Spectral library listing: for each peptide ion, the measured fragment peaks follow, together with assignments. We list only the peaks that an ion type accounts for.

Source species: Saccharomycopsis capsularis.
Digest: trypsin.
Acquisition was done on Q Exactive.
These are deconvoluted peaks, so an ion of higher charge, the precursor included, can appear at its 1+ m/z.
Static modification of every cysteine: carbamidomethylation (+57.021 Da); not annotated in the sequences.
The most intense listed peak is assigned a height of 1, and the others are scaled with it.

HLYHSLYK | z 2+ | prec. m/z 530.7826
110.071 [1.00] <imm. H>
129.102 [0.27] <y1-H2O>
130.086 [0.27] <y1-NH3>
136.075 [0.26] <imm. Y>
147.112 [0.34] <y1>
207.087 [0.03] <int HS-H2O>
223.155 [0.36] <a2>
225.098 [0.04] <int HS>
251.149 [0.39] <b2>
273.133 [0.04] <int YH-CO>
301.128 [0.09] <int YH>
310.175 [0.18] <y2>
319.655 [0.24] <b5++>
367.190 [0.07] <b6-H2O++>
370.149 [0.06] <int YHS-H2O>
376.198 [0.05] <b6++>
388.158 [0.06] <int YHS>
396.202 [0.09] <b3-H2O>
414.209 [0.07] <b3>
501.241 [0.06] <int LYHS>
510.293 [0.06] <y4>
551.272 [0.11] <b4>
620.291 [0.19] <b5-H2O>
647.339 [0.04] <y5>
810.409 [0.19] <y6>
923.489 [0.08] <y7>
1060.552 [0.17] <precursor>
Estimated probability: 99%

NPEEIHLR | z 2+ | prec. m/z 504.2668
102.055 [0.06] <imm. E>
110.071 [0.34] <imm. H>
158.092 [0.05] <y1-NH3>
175.118 [0.52] <y1>
184.107 [0.11] <a2>
195.075 [0.31] <b2-NH3>
199.106 [0.17] <int PE-CO>
212.102 [0.13] <b2>
223.154 [0.04] <int IH-CO>
227.101 [0.16] <int PE>
251.149 [0.09] <int IH>
269.675 [0.04] <y4++>
288.201 [0.27] <y2>
324.118 [0.11] <b3-NH3>
341.146 [0.07] <b3>
356.142 [0.10] <int PEE>
362.180 [0.04] <int EIH-H2O>
380.191 [0.04] <int EIH>
408.231 [0.07] <y3-NH3>
425.260 [0.54] <y3>
470.183 [0.04] <b4>
538.344 [0.41] <y4>
649.368 [0.19] <y5-H2O>
667.385 [1.00] <y5>
778.417 [0.45] <y6-H2O>
796.426 [0.48] <y6>
875.469 [0.12] <y7-H2O>
893.480 [0.67] <y7>
Estimated probability: 99%

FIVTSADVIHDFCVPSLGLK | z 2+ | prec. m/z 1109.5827
110.072 [0.08] <imm. H>
120.081 [0.43] <imm. F>
129.103 [0.11] <y1-H2O>
130.086 [0.12] <y1-NH3>
147.112 [0.27] <y1>
157.097 [0.07] <int PS-CO>
167.081 [0.05] <int PS-H2O>
173.128 [0.04] <int VT-CO>
185.092 [0.07] <int PS>
201.124 [0.14] <int VT>
233.164 [0.81] <a2>
253.093 [0.07] <int HD>
261.159 [0.76] <b2>
317.218 [0.25] <y3>
355.197 [0.15] <int PSLG>
360.230 [0.16] <b3>
366.178 [0.04] <int IHD>
375.152 [0.12] <int TSAD>
430.303 [0.07] <y4>
443.266 [0.06] <b4-H2O>
461.275 [0.08] <b4>
517.336 [0.06] <y5>
530.297 [0.06] <b5-H2O>
614.385 [1.00] <y6>
636.824 [0.05] <y11++>
713.456 [0.06] <y7>
716.362 [0.03] <b7-H2O>
734.369 [0.11] <b7>
833.427 [0.04] <b8>
873.479 [0.08] <y8>
929.967 [0.08] <y17++>
980.000 [0.09] <b18++>
1020.550 [0.14] <y9>
1135.587 [0.24] <y10>
1272.628 [0.43] <y11>
1385.702 [0.24] <y12>
1484.774 [0.03] <y13>
2218.144 [0.92] <precursor>
Estimated probability: 99%

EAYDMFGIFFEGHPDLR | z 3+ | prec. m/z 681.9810
102.055 [0.06] <a1>
104.052 [0.10] <imm. M>
110.071 [0.10] <imm. H>
120.080 [0.54] <imm. F>
136.075 [1.00] <imm. Y>
143.117 [0.08] <int GI-CO>
171.112 [0.07] <int GI>
173.091 [0.27] <a2>
175.118 [0.13] <y1>
183.075 [0.10] <b2-H2O>
195.086 [0.04] <int GH>
201.085 [0.14] <b2>
205.096 [0.04] <int FG>
219.079 [0.03] <int DM-CO>
247.073 [0.05] <int DM>
267.147 [0.08] <int FF-CO>
271.175 [0.03] <y2-NH3>
279.094 [0.26] <int YD>
288.201 [0.82] <y2>
295.141 [0.05] <int FF>
318.178 [0.07] <int FGI>
336.137 [0.03] <int MFG>
346.138 [0.09] <b3-H2O>
350.131 [0.03] <int AYD>
412.203 [0.04] <y7++>
451.163 [0.04] <int DMFG>
461.162 [0.36] <b4-H2O>
500.278 [0.26] <y4>
637.337 [0.05] <y5>
644.327 [0.03] <y11++>
694.359 [0.23] <y6>
823.397 [0.21] <y7>
970.470 [0.14] <y8>
1117.532 [0.15] <y9>
Estimated probability: 99%

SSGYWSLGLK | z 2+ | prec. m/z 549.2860
129.102 [0.32] <y1-H2O>
130.086 [0.19] <y1-NH3>
136.075 [1.00] <imm. Y>
143.117 [0.05] <int LG-CO>
147.076 [0.46] <a2>
147.112 [0.32] <y1>
157.060 [0.16] <b2-H2O>
159.091 [0.35] <imm. W>
171.113 [0.04] <int LG>
173.128 [0.08] <int SL-CO>
175.071 [0.22] <b2>
193.097 [0.24] <int GY-CO>
201.123 [0.07] <int SL>
214.082 [0.24] <b3-H2O>
221.091 [0.04] <int GY>
232.092 [0.05] <b3>
240.134 [0.03] <int SLG-H2O>
258.144 [0.07] <int SLG>
260.196 [0.06] <y2>
317.218 [0.21] <y3>
430.300 [0.12] <y4>
517.334 [0.29] <y5>
703.410 [0.44] <y6>
923.495 [0.29] <y8>
Estimated probability: 99%